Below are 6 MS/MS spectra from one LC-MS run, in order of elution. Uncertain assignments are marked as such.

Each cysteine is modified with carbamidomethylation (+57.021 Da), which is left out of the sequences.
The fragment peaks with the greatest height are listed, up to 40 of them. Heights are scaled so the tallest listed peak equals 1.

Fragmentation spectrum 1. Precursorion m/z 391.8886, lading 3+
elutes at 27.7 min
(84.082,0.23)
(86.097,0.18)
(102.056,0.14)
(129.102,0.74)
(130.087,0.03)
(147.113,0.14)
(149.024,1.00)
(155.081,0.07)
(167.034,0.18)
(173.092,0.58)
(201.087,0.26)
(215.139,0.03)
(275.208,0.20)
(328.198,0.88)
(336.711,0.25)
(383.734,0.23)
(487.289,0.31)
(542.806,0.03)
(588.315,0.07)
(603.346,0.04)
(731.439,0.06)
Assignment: AELEKAAADKK
How sure: 99%
Annotated peaks:
* 147.11 = y1
* 275.21 = y2
* 603.35 = y6
* 731.44 = y7
* 487.29 = y9++
* 201.09 = b2
* 129.10 = y1-H2O
* 130.09 = y1-NH3
* 542.81 = y10-H2O++
* 173.09 = a2
* 84.08 = imm K-NH3
* 86.10 = imm L/I
* 102.06 = imm E

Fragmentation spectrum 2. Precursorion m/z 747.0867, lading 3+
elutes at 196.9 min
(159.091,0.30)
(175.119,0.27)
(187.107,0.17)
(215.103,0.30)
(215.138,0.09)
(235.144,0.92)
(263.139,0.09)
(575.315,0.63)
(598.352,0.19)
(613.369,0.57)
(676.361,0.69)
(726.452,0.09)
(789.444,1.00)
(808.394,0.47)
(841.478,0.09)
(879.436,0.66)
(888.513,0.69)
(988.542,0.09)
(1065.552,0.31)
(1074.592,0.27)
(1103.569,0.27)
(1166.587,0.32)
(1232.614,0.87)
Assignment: KVAEGLPLAGQTWVLTGTLER
How sure: 90%
Annotated peaks:
* 175.12 = y1
* 575.32 = y5
* 676.36 = y6
* 789.44 = y7
* 888.51 = y8
* 1074.59 = y9
* 598.35 = b6
* 215.14 = int LT
* 159.09 = imm W

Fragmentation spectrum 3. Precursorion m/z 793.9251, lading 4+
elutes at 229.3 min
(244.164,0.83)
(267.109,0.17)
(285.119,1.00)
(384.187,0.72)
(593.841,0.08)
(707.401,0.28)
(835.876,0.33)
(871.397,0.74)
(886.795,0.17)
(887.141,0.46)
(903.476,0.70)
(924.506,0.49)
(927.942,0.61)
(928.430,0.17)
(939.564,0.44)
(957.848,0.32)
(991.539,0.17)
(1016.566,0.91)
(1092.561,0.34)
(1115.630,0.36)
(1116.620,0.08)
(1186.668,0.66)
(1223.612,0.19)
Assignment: NSTVIDVEGRELIDFAGGIAVLNTGHLHPK
How sure: 90%
Annotated peaks:
* 244.16 = y2
* 903.48 = y8
* 1016.57 = y9
* 1115.63 = y10
* 1186.67 = y11
* 593.84 = y11++
* 707.40 = y14++
* 886.80 = y25+++
* 924.51 = y26+++
* 285.12 = b3-H2O
* 384.19 = b4-H2O

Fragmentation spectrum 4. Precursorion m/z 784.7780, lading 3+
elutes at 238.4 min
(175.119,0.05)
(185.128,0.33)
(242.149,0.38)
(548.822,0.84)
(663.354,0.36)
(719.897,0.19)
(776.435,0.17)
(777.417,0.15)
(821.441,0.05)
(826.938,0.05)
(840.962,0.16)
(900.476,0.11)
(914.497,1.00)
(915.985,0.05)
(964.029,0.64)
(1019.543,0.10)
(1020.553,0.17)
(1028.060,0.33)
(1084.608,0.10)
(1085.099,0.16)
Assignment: ALLQVFELLGGDHPLVGVYRR
How sure: 99%
Annotated peaks:
* 175.12 = y1
* 548.82 = y9++
* 663.35 = y12++
* 719.90 = y13++
* 776.44 = y14++
* 840.96 = y15++
* 914.50 = y16++
* 964.03 = y17++
* 1028.06 = y18++
* 1084.61 = y19++
* 185.13 = b2
* 1019.54 = y18-NH3++
* 242.15 = int LQ

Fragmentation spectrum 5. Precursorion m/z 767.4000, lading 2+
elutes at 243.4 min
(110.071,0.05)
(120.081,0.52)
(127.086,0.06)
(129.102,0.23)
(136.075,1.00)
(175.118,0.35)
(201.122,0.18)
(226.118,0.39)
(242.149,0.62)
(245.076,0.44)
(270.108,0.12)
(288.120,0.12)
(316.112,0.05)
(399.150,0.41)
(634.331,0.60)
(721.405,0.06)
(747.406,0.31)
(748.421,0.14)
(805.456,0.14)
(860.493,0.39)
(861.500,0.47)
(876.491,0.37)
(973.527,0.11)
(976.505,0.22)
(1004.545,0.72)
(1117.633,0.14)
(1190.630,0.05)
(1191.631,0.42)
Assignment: DEATIQAFLEQLR
How sure: 50%
Competing matches: DEATIQAFIEQLR, probability 50%
Leucine and isoleucine cannot be told apart here.
Annotated peaks under the best match:
* 175.12 = y1
* 805.46 = y6
* 876.49 = y7
* 1004.55 = y8
* 1117.63 = y9
* 245.08 = b2
* 316.11 = b3
* 399.15 = b4-H2O
* 288.12 = a3
* 120.08 = imm F

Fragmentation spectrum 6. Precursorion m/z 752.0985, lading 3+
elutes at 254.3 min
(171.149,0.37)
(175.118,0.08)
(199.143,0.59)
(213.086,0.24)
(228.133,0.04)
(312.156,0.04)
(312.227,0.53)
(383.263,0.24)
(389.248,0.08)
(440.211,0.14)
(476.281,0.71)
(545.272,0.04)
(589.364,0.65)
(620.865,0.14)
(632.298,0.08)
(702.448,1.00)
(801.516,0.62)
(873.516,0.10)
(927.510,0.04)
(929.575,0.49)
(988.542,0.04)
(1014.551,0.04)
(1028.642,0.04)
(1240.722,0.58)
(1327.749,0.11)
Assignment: VVLAPATAGFSPDVQVLLSITR
How sure: 99%
Annotated peaks:
* 175.12 = y1
* 389.25 = y3
* 476.28 = y4
* 589.36 = y5
* 702.45 = y6
* 801.52 = y7
* 929.58 = y8
* 1028.64 = y9
* 1240.72 = y11
* 620.87 = y11++
* 1327.75 = y12
* 199.14 = b2
* 312.23 = b3
* 383.26 = b4
* 1014.55 = b11
* 927.51 = y18-H2O++
* 171.15 = a2
* 213.09 = int PD
* 228.13 = int VQ
* 312.16 = int PDV
* 440.21 = int PDVQ
* 545.27 = int PATAGF

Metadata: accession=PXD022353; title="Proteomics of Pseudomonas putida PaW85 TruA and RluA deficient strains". The sample was prepared from Pseudomonas putida KT2440. Conditions of this sample: strain: PaW85 (KT2440 isogenic); material: whole cells; genotype: rluA deletion; medium: M9 glucose + casamino acids; time: mid-log phase. The proteins were cleaved with trypsin. For these measurements the instrument was LTQ Orbitrap XL.